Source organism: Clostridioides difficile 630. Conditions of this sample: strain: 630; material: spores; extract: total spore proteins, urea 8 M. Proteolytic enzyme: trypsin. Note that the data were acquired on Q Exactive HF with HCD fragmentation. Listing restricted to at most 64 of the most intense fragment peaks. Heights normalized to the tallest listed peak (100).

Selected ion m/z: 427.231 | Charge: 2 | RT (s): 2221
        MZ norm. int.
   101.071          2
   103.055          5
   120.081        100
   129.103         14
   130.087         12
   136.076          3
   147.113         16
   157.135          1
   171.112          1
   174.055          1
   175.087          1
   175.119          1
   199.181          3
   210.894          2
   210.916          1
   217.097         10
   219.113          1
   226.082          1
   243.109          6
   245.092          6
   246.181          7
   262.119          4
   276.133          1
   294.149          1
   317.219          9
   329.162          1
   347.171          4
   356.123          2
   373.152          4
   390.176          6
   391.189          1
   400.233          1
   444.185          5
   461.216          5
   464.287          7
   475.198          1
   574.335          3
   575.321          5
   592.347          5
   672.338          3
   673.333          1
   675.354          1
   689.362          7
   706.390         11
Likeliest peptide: FNQFAVK [confident, 99%]
Elemental formula: C41H60N10O10
Theoretical neutral mass: 852.4494 Da
Explained intensity: 82%
Cleavages seen: 6 of 6
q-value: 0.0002
Taxon: Clostridioides difficile
Measured neutral mass: 852.447 Da
Stretches of unproven order: none
Peak annotations: [(101.07, "imm(Q)"), (120.08, "imm(F)"), (129.10, "y1-H2O"), (130.09, "y1-NH3"), (147.11, "y1"), (171.11, "internal AV"), (219.11, "internal FA"), (243.11, "internal NQ"), (245.09, "b2-NH3"), (246.18, "y2"), (262.12, "b2"), (276.13, "internal QF"), (317.22, "y3"), (347.17, "internal QFA"), (373.15, "b3-NH3"), (390.18, "b3"), (461.22, "internal NQFA"), (464.29, "y4"), (575.32, "y5-NH3"), (592.35, "y5"), (689.36, "y6-NH3"), (706.39, "y6")]